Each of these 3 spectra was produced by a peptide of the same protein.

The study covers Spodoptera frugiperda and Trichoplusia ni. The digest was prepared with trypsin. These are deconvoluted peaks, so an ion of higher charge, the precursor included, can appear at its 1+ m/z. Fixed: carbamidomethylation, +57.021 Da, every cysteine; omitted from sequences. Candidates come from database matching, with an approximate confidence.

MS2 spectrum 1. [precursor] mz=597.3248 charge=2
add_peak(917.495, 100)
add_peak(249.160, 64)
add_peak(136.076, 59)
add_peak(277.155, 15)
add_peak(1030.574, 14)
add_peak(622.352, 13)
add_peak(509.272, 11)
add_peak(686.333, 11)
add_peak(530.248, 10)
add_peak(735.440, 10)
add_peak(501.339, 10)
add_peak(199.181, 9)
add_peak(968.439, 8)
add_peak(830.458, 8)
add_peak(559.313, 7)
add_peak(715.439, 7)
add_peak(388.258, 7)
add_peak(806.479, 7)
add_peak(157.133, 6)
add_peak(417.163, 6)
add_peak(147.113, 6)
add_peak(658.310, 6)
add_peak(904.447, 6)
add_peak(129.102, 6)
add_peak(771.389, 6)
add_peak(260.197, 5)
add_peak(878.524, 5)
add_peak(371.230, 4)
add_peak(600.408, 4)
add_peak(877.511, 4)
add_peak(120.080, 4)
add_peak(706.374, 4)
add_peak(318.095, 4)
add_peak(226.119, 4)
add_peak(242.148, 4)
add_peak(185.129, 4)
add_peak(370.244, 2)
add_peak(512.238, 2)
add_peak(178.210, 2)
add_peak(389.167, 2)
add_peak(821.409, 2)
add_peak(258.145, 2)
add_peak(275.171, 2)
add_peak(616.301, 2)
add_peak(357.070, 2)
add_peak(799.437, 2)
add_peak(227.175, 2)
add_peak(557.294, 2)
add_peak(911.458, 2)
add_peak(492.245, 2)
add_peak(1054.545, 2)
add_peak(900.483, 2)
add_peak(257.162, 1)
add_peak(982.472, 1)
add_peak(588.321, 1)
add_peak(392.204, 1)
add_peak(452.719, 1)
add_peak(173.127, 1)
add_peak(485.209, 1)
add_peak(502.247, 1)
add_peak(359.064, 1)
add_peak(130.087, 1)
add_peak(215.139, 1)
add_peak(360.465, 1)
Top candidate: YLSDDVLQIK
Certainty: confident
Explained peaks: 147.11 is y1; 260.20 is y2; 388.26 is y3; 501.34 is y4; 600.41 is y5; 715.44 is y6; 830.46 is y7; 917.50 is y8; 1030.57 is y9; 277.16 is b2; 129.10 is y1-H2O; 130.09 is y1-NH3; 370.24 is y3-H2O; 371.23 is y3-NH3; 249.16 is a2; 588.32 is parent-H2O++; 242.15 is internal LQ; 318.10 is internal SDD; 417.16 is internal SDDV; 136.08 is imm(Y)

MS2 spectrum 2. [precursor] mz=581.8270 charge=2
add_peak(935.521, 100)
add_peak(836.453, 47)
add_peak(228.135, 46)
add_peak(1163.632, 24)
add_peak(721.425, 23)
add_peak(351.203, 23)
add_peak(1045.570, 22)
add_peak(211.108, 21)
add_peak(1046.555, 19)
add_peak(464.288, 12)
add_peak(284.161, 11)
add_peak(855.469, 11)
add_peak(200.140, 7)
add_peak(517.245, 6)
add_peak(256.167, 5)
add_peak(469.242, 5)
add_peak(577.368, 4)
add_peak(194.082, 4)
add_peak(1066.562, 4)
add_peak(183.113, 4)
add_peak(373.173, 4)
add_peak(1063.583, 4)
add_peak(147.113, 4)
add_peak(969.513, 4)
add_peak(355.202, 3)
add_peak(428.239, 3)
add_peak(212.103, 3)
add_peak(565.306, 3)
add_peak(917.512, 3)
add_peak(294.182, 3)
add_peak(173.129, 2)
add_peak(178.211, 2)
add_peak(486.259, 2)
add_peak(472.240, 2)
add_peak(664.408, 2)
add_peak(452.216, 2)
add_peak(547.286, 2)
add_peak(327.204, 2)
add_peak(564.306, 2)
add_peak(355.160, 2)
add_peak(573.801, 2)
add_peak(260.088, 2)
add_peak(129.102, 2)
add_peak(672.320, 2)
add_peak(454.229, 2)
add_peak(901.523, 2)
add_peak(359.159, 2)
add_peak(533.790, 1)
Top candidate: VQVDGSLIGFK
Certainty: confident
Explained peaks: 147.11 is y1; 294.18 is y2; 351.20 is y3; 464.29 is y4; 577.37 is y5; 664.41 is y6; 721.43 is y7; 836.45 is y8; 935.52 is y9; 1063.58 is y10; 228.14 is b2; 327.20 is b3; 129.10 is y1-H2O; 917.51 is y9-H2O; 1045.57 is y10-H2O; 1046.56 is y10-NH3; 211.11 is b2-NH3; 200.14 is a2; 260.09 is internal DGS; 359.16 is internal VDGS; 373.17 is internal DGSL

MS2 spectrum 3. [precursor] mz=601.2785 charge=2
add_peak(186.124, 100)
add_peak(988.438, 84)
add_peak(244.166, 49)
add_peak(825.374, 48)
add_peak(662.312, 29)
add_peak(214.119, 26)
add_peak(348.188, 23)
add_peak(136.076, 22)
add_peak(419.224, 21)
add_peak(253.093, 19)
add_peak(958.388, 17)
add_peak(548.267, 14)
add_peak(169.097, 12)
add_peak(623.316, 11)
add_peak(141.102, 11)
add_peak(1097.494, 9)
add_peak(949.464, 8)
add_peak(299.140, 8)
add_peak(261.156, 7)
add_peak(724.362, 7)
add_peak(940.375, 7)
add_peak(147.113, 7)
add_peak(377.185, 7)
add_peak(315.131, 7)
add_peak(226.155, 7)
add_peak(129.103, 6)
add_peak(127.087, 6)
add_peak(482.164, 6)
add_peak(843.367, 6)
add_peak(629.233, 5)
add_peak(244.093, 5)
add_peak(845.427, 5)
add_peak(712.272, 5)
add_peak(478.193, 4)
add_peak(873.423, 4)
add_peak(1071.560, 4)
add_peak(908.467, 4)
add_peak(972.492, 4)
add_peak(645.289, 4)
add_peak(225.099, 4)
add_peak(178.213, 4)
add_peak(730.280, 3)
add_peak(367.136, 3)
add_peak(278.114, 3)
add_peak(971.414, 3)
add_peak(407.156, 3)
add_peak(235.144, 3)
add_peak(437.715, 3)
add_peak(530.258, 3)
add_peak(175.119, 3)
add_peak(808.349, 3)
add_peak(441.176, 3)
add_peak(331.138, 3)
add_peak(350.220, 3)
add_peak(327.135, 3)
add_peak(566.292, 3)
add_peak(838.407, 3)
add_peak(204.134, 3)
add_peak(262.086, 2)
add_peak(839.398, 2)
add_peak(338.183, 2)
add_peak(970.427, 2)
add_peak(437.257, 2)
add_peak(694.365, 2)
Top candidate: DHNDFTIDPK
Certainty: confident
Explained peaks: 147.11 is y1; 244.17 is y2; 949.46 is y8; 253.09 is b2; 367.14 is b3; 482.16 is b4; 629.23 is b5; 730.28 is b6; 843.37 is b7; 958.39 is b8; 129.10 is y1-H2O; 226.16 is y2-H2O; 712.27 is b6-H2O; 940.38 is b8-H2O; 225.10 is a2

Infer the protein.
Lysosomal alpha-glucosidase-like (LOC113497839, A0A7E5VYM3, Trichoplusia ni).